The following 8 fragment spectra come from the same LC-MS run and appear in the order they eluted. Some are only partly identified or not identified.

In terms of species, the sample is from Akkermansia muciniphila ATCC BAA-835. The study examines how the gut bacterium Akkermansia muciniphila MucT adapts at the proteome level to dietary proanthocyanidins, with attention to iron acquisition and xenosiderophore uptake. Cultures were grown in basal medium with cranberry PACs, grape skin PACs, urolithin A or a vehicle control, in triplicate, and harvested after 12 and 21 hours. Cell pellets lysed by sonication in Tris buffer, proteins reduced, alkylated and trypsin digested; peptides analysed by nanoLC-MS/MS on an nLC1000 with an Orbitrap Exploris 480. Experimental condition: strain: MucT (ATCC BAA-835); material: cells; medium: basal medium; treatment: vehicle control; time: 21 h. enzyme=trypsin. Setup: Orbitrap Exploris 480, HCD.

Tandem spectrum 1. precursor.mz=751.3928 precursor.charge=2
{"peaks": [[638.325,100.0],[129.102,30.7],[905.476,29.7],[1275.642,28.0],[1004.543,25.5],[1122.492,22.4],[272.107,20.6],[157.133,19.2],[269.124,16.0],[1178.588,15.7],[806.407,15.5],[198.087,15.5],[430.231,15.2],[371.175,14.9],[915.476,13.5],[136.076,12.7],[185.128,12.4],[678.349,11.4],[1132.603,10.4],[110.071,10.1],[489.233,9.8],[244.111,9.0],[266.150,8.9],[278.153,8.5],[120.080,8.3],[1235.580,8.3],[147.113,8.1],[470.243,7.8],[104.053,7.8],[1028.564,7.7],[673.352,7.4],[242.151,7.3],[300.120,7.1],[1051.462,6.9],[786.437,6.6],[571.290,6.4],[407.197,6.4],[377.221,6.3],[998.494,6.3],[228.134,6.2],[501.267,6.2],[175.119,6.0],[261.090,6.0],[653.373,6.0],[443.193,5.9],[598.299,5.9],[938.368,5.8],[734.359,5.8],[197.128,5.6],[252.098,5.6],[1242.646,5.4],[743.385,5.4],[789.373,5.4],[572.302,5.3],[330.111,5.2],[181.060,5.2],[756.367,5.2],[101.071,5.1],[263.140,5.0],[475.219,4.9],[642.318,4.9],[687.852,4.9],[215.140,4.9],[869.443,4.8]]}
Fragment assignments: y1 = 175.119; y5 = 653.373; y7 = 915.476; y8 = 1028.564; y9^2 = 572.302; y10 = 1242.646; y11-H2O^2 = 678.349; immonium M = 104.053; immonium H = 110.071; immonium F = 120.080
Top candidate: KMVDIFDHVLER 90%
PTMs: none
Precursor neutral mass: 1500.771 Da

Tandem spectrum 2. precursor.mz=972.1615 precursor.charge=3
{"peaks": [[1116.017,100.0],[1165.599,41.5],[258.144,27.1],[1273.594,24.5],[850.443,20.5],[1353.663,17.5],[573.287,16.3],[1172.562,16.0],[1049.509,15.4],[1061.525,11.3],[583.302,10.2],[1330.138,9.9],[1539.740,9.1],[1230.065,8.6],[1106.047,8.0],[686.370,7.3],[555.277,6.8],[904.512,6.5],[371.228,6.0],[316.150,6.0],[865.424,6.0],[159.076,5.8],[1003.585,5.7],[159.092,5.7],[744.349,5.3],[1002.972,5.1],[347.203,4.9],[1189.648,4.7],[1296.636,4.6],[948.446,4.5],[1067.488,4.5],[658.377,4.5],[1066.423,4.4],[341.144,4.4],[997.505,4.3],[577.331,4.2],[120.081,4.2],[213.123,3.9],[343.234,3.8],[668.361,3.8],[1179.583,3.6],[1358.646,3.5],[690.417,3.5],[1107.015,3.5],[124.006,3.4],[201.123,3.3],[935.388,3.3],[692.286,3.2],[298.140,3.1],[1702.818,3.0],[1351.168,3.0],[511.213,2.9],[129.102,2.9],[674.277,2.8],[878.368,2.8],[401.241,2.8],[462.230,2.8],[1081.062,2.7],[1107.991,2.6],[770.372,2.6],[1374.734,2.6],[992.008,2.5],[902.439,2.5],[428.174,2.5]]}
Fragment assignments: b2 = 201.123; b3 = 258.144; b4 = 371.228; y1-H2O = 129.102; a4 = 343.234; immonium F = 120.081
Top candidate: SLGLEAADLYAMQKGYFDDVPVDRIK 60%
Precursor neutral mass: 2913.463 Da

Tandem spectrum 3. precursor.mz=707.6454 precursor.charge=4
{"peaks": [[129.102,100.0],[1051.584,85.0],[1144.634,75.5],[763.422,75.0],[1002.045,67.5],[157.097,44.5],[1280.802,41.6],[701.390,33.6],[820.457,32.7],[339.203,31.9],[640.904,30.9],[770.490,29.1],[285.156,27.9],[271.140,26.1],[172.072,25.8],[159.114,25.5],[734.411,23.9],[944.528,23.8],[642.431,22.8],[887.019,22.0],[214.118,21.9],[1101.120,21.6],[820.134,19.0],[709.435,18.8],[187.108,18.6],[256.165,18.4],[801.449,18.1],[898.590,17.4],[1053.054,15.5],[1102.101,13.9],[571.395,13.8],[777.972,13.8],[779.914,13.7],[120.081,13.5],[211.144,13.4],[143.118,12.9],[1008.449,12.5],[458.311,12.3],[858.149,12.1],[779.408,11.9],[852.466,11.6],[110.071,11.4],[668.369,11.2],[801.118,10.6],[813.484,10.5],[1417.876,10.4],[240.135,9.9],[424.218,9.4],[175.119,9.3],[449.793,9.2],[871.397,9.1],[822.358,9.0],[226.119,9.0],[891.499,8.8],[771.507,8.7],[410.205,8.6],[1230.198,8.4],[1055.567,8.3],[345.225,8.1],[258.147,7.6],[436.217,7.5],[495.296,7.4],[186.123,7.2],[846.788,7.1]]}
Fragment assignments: y1 = 175.119; y3 = 345.225; y4 = 458.311; y5 = 571.395; y6 = 642.431; y7 = 770.490; y8 = 898.590; y8^2 = 449.793; y12 = 1280.802; y12^2 = 640.904; y13 = 1417.876; y13^2 = 709.435; y14^2 = 777.972; y15^2 = 813.484; y16^2 = 887.019; y17^2 = 944.528; y18^2 = 1002.045; y18^3 = 668.369; y19^2 = 1051.584; y19^3 = 701.390; y20^2 = 1101.120; y20^3 = 734.411; y21^2 = 1144.634; y21^3 = 763.422; y22^3 = 801.118; y23^3 = 820.134; y24^3 = 858.149; b2 = 157.097; b3 = 256.165; b5-NH3 = 410.205; a2 = 129.102; int SV-CO = 159.114; int NG = 172.072; int VN-CO = 186.123; int SV = 187.108; int VN = 214.118; int GIS-H2O = 240.135; int GIS = 258.147; int VNG = 271.140; int NGI = 285.156; immonium H = 110.071; immonium F = 120.081; y22^3 M+1 = 801.449
Top candidate: GVVNGISVVDDFAHHPTAIKQAILGLR 99%
PTMs: none
Precursor neutral mass: 2826.552 Da

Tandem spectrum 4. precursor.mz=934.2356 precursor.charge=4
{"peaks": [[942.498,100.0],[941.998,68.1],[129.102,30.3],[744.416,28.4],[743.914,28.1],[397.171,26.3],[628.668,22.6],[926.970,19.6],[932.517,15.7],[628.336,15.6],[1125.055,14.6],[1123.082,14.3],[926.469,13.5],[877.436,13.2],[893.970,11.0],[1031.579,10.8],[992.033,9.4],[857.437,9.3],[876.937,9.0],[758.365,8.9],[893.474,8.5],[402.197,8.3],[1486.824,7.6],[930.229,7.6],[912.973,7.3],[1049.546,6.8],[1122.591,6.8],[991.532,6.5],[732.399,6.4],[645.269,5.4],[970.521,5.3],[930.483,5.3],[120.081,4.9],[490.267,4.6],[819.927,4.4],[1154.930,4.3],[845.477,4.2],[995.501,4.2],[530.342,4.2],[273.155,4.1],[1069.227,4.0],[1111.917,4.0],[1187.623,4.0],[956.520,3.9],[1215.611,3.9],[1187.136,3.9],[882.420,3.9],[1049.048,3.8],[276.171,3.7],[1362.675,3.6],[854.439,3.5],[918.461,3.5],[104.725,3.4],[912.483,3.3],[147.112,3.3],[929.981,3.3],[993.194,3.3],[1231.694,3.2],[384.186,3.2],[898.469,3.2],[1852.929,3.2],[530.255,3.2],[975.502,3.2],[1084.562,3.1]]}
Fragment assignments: y1 = 147.112; y4 = 530.342; y6 = 732.399; y7 = 845.477; y8 = 932.517; y9 = 1031.579; y11 = 1231.694; y14 = 1486.824; y14^2 = 743.914; y17^2 = 893.474; y18^2 = 941.998; y18^3 = 628.336; y19^2 = 991.532; y20^2 = 1049.048; y21^2 = 1122.591; b3 = 273.155; b4 = 402.197; b5 = 530.255; b7 = 758.365; b8 = 857.437; b9 = 970.521; b10 = 1084.562; b11 = 1215.611; b12 = 1362.675; b15^2 = 876.937; b16^2 = 926.469; y1-H2O = 129.102; b4-H2O = 384.186; parent-NH3^4 = 929.981; int FK = 276.171; int PPSD = 397.171; int KFDV = 490.267; immonium F = 120.081; y18^3 M+1 = 628.668; y14^2 M+1 = 744.416; b15^2 M+1 = 877.436; y17^2 M+1 = 893.970; b16^2 M+1 = 926.970; parent-NH3^4 M+1 = 930.229; parent-NH3^4 M+2 = 930.483; y18^2 M+1 = 942.498; y19^2 M+1 = 992.033; y20^2 M+1 = 1049.546
Top candidate: SGKEQDIVLNMFKFDVPPSDPGTSLVSLSDRNLK 99%
PTMs: none
Precursor neutral mass: 3732.913 Da

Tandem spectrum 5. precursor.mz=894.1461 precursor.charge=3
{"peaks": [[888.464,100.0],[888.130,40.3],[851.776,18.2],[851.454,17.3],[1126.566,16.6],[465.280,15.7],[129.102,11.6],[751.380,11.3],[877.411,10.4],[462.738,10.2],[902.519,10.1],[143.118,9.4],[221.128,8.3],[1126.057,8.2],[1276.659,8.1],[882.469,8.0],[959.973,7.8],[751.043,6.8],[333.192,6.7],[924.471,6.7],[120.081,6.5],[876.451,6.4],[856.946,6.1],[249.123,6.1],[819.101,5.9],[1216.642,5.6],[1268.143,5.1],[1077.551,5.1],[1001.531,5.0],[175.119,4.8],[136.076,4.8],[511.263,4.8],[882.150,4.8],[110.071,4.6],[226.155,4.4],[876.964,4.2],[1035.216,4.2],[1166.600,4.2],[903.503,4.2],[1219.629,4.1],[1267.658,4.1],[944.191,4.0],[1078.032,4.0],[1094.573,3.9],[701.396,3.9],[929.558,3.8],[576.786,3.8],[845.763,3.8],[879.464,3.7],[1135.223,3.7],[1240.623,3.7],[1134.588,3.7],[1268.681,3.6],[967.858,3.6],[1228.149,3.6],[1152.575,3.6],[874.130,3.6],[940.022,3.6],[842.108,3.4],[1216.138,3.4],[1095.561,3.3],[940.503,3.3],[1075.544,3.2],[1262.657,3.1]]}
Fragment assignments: y1 = 175.119; y8 = 929.558; y8^2 = 465.280; y12^2 = 701.396; y15^2 = 902.519; y21^2 = 1228.149; y21^3 = 819.101; y22^2 = 1276.659; b2 = 226.155; b8 = 877.411; b15^2 = 876.451; b18^2 = 1075.544; y17-H2O^2 = 1001.531; y21-NH3^2 = 1219.629; y22-H2O^2 = 1267.658; y22-NH3^2 = 1268.143; b21-H2O^2 = 1216.138; b21-NH3^2 = 1216.642; parent-H2O^3 = 888.130; parent-NH3^3 = 888.464; immonium F = 120.081; immonium Y = 136.076
Top candidate: KPSNYATDVFRPLFDRLEVLSGR 90%
PTMs: none
Precursor neutral mass: 2679.416 Da

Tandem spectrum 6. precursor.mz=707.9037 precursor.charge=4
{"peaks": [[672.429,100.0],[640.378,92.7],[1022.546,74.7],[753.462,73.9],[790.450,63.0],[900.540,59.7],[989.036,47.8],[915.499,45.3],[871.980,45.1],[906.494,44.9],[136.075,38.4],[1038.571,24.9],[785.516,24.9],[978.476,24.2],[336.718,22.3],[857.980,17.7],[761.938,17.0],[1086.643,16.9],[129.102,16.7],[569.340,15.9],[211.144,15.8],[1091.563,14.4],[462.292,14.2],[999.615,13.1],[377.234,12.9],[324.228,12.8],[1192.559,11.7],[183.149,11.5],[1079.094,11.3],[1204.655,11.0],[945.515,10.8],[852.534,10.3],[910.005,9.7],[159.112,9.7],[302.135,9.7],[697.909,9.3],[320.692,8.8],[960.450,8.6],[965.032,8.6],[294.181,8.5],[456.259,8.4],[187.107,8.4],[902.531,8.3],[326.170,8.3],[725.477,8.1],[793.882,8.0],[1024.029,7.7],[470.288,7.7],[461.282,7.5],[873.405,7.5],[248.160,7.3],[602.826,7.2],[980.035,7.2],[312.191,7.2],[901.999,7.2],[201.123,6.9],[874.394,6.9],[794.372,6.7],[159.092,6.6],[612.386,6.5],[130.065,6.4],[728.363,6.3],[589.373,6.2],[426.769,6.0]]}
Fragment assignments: y2 = 248.160; y4 = 462.292; y6 = 672.429; y6^2 = 336.718; y7 = 785.516; y8 = 900.540; y9 = 999.615; y10 = 1086.643; y16^2 = 910.005; y17^2 = 945.515; y18^2 = 989.036; y19^2 = 1038.571; b4 = 456.259; b5 = 569.340; b6 = 640.378; b6^2 = 320.692; b7 = 753.462; b7^2 = 377.234; b8 = 852.534; b8^2 = 426.769; b9^2 = 470.288; b13^2 = 697.909; b14^2 = 761.938; b15^2 = 790.450; b16^2 = 871.980; b17^2 = 915.499; b18^2 = 965.032; b19^2 = 1022.546; b20^2 = 1079.094; y1-H2O = 129.102; y18-H2O^2 = 980.035; b9-H2O^2 = 461.282; b17-H2O^2 = 906.494; a6 = 612.386; int VS-CO = 159.112; int LP-CO = 183.149; int VS = 187.107; int LP = 211.144; int PLT-H2O = 294.181; int SVD = 302.135; int PLT = 312.191; int LPL = 324.228; int DLP = 326.170; immonium Y = 136.075
Top candidate: RAEVLAIVSALRDQGYSVDLPLTLTK 99%
PTMs: none
Precursor neutral mass: 2827.586 Da

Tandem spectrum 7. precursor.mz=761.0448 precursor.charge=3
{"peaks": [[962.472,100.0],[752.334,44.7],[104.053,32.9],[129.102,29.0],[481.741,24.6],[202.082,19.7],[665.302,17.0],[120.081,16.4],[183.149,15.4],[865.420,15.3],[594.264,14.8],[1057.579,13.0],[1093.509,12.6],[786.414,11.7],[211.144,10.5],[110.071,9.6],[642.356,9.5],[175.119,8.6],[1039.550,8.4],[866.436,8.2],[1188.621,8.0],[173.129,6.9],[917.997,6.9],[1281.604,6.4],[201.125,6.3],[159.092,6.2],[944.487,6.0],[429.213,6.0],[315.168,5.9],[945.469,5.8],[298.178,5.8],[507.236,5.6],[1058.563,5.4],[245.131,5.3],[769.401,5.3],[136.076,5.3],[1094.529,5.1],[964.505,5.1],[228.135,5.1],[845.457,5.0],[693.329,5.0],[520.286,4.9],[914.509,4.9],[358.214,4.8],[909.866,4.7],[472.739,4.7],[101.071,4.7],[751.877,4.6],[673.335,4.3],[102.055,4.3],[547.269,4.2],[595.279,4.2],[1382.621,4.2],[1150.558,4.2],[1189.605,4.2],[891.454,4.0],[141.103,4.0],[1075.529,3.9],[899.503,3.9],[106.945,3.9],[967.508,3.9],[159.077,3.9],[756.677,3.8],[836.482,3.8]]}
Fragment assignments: y1 = 175.119; y4 = 507.236; y5 = 594.264; y6 = 665.302; y7 = 752.334; y8 = 865.420; y9 = 962.472; y9^2 = 481.741; y10 = 1093.509; y10^2 = 547.269; y13 = 1382.621; b2 = 202.082; b3 = 315.168; b4 = 429.213; b6 = 673.335; b7 = 786.414; b8 = 899.503; b10 = 1057.579; b11 = 1188.621; y9-H2O^2 = 472.739; b7-NH3 = 769.401; b10-H2O = 1039.550; int TG = 159.077; int LS-CO = 173.129; int PL-CO = 183.149; int LS = 201.125; int PL = 211.144; int NI = 228.135; int PF = 245.131; int PLS = 298.178; int PFI = 358.214; immonium M = 104.053; immonium F = 120.081
Top candidate: SNINPFILTGMMPLSASSMNR 99%
PTMs: none
Precursor neutral mass: 2280.113 Da

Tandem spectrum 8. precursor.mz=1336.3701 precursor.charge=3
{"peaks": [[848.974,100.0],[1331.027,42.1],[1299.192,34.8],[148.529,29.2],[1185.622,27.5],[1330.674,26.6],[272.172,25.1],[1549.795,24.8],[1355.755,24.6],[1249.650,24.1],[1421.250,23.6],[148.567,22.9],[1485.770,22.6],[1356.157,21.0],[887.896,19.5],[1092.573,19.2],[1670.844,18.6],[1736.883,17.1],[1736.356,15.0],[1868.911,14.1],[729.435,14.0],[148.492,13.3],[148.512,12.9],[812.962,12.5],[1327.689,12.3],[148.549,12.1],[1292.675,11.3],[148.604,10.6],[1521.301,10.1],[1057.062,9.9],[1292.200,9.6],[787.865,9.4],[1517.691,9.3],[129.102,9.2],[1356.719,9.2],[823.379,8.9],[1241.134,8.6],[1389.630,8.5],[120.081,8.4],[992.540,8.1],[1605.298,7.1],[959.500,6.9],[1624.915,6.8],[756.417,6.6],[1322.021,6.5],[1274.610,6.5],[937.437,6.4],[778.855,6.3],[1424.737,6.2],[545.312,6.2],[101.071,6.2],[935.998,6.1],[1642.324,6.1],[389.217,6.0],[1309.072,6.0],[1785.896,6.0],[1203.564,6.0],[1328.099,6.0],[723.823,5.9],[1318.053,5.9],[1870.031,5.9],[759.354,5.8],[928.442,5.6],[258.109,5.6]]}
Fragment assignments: y2 = 272.172; y15^2 = 848.974; y22^2 = 1292.200; b12 = 1424.737; b11-NH3 = 1292.675; parent-NH3^3 = 1330.674; immonium F = 120.081
Top candidate: NIVRELNNEKVDILEWTEDPVTFVREALSPVEPR 60%
Precursor neutral mass: 4006.088 Da